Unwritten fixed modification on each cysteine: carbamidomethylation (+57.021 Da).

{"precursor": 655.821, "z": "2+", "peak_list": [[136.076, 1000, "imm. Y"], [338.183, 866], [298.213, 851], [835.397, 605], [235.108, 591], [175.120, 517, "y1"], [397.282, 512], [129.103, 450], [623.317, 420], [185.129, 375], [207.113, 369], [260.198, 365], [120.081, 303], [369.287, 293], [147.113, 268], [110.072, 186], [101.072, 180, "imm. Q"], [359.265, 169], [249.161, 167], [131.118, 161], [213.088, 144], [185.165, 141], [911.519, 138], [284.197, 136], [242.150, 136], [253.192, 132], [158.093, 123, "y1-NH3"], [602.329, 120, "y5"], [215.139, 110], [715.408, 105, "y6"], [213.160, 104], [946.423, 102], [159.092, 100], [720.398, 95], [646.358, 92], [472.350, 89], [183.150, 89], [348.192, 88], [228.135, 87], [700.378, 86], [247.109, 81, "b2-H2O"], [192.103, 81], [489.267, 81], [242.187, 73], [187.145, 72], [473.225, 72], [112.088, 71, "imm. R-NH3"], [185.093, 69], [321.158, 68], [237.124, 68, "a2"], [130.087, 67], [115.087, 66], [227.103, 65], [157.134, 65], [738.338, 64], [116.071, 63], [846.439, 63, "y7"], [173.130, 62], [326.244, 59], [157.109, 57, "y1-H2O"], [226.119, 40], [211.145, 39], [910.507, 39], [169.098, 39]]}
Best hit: YTEAMLGEQLR, 0.90
Mods: none
Monoisotopic mass: 1309.6336 Da
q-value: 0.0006
Protein: NACHT domain-containing protein (NCU08565, Q7SB29)
Residues: 565-575
Observed mass: 1309.627 Da

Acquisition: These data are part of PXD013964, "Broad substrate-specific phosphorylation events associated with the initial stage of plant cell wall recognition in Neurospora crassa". Derived from Neurospora crassa. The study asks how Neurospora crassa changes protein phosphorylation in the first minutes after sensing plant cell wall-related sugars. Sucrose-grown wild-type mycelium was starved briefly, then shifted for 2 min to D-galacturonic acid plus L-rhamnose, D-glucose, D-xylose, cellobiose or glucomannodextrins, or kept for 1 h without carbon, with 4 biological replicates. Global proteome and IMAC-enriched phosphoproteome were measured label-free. Sample details: strain: FGSC 2489; genotype: wild type; medium: Vogel's salts, pre-grown on 2% sucrose; treatment: cellobiose; dose: 0.5%; time: 2 minute. The protease used was trypsin. Spectra were acquired on Q Exactive.